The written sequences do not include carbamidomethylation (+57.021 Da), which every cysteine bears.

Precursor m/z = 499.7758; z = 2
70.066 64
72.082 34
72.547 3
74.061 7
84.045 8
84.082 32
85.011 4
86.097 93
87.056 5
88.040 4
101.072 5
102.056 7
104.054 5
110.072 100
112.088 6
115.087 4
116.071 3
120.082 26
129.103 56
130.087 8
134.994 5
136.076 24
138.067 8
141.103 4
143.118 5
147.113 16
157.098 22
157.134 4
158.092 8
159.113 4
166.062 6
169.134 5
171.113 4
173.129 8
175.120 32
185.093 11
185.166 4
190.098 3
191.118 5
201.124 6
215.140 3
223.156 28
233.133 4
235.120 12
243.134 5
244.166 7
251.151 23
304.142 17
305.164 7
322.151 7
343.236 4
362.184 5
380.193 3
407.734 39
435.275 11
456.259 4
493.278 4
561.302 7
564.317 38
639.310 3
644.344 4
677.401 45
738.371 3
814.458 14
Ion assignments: 70.066 (imm. P), 84.045 (imm. E-H2O), 86.097 (imm. L/I), 102.056 (imm. E), 110.072 (imm. H), 112.088 (imm. R-NH3), 120.082 (imm. F), 157.098 (a2), 158.092 (y1-NH3), 175.120 (y1), 185.093 (b2), 215.140 (internal LE-CO), 223.156 (internal HL-CO), 235.120 (internal PH), 243.134 (internal LE), 251.151 (internal HL), 304.142 (b3-H2O), 305.164 (y2-NH3), 322.151 (b3), 362.184 (internal HLE-H2O), 380.193 (internal HLE), 407.734 (y6++), 435.275 (y3), 456.259 (y7++), 493.278 (internal HLEI), 564.317 (y4), 677.401 (y5), 814.458 (y6)
Likeliest peptide: SPHLEIFR (prob. 0.99)
Formula: C46H71N13O12
Calculated mass: 997.5345 Da
Error: +2.5 ppm
Backbone bonds with an ion: 6 of 7
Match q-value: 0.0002
Protein match: Chaperone protein HtpG (HtpG, Q1PZN3)
Position in protein: 435-442
Observed mass: 997.537 Da

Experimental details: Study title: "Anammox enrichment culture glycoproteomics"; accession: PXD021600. The study covers Candidatus Kuenenia stuttgartensis and Candidatus Brocadia sapporoensis. Recorded for this sample: material: enrichment culture biomass. The protease used was trypsin. For these measurements the instrument was Q Exactive and fragmentation was done by HCD.